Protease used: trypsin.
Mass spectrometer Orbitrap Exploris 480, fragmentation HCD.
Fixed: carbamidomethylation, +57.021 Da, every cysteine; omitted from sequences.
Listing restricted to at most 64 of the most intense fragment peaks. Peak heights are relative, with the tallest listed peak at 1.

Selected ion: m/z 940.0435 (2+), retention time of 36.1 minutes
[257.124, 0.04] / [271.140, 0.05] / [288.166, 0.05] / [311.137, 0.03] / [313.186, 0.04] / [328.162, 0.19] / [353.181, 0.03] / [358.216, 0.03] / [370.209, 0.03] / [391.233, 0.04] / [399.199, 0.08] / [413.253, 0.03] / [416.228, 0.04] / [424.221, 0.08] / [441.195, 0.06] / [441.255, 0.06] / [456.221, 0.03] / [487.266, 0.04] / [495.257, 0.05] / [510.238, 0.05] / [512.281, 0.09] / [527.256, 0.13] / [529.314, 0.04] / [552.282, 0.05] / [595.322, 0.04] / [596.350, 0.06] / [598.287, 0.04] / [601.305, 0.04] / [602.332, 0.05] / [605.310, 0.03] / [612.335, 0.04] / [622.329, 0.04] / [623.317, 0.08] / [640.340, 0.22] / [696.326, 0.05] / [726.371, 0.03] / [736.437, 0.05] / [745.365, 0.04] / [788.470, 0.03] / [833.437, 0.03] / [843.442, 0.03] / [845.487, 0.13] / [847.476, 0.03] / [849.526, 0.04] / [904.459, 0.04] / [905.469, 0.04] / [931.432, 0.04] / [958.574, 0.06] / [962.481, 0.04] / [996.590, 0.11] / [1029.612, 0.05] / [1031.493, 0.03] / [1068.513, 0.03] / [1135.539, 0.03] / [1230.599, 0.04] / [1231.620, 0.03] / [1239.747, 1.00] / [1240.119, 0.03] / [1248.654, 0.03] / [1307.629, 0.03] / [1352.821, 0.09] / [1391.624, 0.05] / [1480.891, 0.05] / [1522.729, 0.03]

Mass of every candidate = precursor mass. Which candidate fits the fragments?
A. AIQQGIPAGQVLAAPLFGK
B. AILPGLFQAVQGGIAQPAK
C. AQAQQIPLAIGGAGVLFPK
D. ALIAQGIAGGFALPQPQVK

Chosen: C (AQAQQIPLAIGGAGVLFPK).

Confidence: 99%
Peak assignments: internal QQ = 257.124, b3 = 271.140, internal QAQ = 328.162, internal LFP = 358.216, internal QQI = 370.209, y3 = 391.233, b4 = 399.199, internal QAQQ = 456.221, b5-17 = 510.238, b5 = 527.256, b6-18 = 622.329, b6-17 = 623.317, b6 = 640.340, y8 = 788.470, y9 = 845.487, y10 = 958.574, y11 = 1029.612, y13 = 1239.747, y14 = 1352.821, y15 = 1480.891